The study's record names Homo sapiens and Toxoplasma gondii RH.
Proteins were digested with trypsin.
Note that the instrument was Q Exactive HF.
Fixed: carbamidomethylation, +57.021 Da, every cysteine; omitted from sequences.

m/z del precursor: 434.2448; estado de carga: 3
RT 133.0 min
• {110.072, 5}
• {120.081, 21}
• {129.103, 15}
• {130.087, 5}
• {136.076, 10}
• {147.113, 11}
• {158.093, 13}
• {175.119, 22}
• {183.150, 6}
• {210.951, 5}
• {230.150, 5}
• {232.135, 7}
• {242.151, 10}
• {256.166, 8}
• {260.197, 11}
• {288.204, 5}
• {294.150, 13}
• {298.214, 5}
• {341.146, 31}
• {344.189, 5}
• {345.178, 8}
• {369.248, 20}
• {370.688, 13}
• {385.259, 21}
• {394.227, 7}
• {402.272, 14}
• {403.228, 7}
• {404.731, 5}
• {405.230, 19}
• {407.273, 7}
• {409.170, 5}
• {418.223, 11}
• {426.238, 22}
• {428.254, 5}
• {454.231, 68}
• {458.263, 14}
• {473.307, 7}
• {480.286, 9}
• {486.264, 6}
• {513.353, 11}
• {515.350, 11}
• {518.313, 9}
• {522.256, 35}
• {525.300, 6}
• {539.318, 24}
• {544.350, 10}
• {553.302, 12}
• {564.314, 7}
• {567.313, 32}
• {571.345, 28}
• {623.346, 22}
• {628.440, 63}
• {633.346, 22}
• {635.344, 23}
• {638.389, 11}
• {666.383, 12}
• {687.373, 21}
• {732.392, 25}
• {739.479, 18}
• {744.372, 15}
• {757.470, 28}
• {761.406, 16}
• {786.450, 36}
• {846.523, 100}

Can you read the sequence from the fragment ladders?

Precursor m/z 434.2448 at 3+ works out to 1299.713 Da neutral mass.

y ions in order from the C-terminus, measured from water plus a proton (19.018):
y1 147.113: +128.095 = K
y2 294.150: +147.037 = M(+15.99)
y3 409.170: +115.020 = D
y4 522.256: +113.086 = L/I
y5 635.344: +113.088 = L/I
From: last y ion; to: whole peptide (MH+); difference: 665.38 = an open gap

Start at 1.007 (a proton) and follow the b series from the N-terminus:
b? 454.231: +453.224 = an open gap
b? 567.313: +113.082 = L/I
b? 666.383: +99.070 = V

That gives <gap 453.224>LVLLDM(+15.99)K; these steps do not settle the rest. Each L may be isoleucine.

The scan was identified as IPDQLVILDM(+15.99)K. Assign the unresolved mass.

453.224 = IPDQ (calculated 453.222)
Its calculated mass is 1299.711 Da, and the precursor gives 1299.713.

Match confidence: confident
Peaks accounted for:
147.11: y1
294.15: y2
409.17: y3
522.26: y4
635.34: y5
454.23: b4
567.31: b5
666.38: b6
129.10: y1-H2O
130.09: y1-NH3
230.15: y2-CH4SO
345.18: y3-CH4SO
458.26: y4-CH4SO
571.35: y5-CH4SO
183.15: a2
426.24: a4
539.32: a5
638.39: a6